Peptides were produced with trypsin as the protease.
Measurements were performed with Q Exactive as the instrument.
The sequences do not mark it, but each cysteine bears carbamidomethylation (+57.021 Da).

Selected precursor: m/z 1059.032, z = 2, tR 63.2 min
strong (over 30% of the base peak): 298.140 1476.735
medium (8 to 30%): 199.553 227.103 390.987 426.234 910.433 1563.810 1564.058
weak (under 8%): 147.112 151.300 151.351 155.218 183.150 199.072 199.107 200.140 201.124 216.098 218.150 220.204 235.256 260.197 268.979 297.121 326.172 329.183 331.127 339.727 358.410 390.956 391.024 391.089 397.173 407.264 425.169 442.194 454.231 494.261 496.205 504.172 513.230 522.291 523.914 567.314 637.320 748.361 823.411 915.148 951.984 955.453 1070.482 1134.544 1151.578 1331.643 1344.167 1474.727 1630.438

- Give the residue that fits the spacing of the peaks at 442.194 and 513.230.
  The gap equals 71.036 and corresponds to alanine (A), which has a residue mass of 71.037.

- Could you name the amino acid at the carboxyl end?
  That is lysine (K).

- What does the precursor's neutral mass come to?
  Multiplying (m/z − 1.00728) by 2 gives a neutral mass of 2116.049 Da.

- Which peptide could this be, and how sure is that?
  1. TNPEAKPIDQISWDDFIK (0.99)

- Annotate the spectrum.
  - y1 +K, 147.11
- y2 +I, 260.20
- y3 +F, 407.26
- y4 +D, 522.29
- y5 +D, 637.32
- y7 +SW, 910.43
- y9 +QI, 1151.58
- y12 +PID, 1476.74
- b2 +TN, 216.10
- b4 +PE, 442.19
- b5 +A, 513.23
- y9-NH3, 1134.54
- b2-NH3, 199.07
- b4-NH3, 425.17
- b5-NH3, 496.21
- PE-CO internal, 199.11
- AK internal, 200.14
- IS internal, 201.12
- PE internal, 227.10
- PEA internal, 298.14
- PID internal, 326.17
- EAK internal, 329.18
- PEAK internal, 426.23
- PIDQ internal, 454.23
- SWDD internal, 504.17
- PIDQI internal, 567.31

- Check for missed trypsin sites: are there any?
  No, none.

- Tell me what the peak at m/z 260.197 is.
  At m/z 260.197: y2, corresponding to the last 2 residues (IK), charge 1+.